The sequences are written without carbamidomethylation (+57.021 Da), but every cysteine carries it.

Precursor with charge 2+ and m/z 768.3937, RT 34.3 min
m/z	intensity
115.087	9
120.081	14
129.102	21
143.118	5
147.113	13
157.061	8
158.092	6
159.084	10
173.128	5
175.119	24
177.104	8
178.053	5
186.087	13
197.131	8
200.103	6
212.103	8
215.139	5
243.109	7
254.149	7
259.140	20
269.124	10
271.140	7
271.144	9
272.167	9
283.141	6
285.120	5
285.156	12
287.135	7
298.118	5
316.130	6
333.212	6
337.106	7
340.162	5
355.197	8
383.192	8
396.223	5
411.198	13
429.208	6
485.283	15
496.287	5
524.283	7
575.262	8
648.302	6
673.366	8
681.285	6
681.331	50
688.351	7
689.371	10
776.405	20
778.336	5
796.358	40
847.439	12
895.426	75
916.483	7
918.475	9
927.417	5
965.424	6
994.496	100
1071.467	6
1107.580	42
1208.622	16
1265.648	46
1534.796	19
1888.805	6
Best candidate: AAQGTIVVDNSSAFR 0.99
Theoretical neutral mass: 1534.7740 Da | Precursor mass error: -0.7 ppm | Share of listed intensity explained: 58% | Bond coverage: 8 of 14 | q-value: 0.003 | From protein: aspartate-semialdehyde dehydrogenase (LOC112282327, A0A7I3ZHY3) | Specificity: one end was not made by the enzyme
What each peak is:
- 115.087: a2+
- 120.081: Imm-F
- 158.092: y1-NH3+
- 175.119: y1+
- 186.087: int QG
- 200.103: int AQ
- 215.139: int TI
- 269.124: int QGT-H2O
- 271.140: b3+
- 287.135: int QGT
- 411.198: b5-H2O+
- 429.208: b5+
- 524.283: b6-H2O+
- 681.331: y6+
- 688.351: y13-H2O++
- 796.358: y7+
- 895.426: y8+
- 994.496: y9+
- 1107.580: y10+
- 1208.622: y11+
- 1265.648: y12+

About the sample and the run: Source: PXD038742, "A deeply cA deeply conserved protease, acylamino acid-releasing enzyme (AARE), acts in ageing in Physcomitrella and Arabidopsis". Conditions of this sample: organism: Physcomitrella patens. The proteins had been digested by trypsin. The instrument in this experiment was Q Exactive.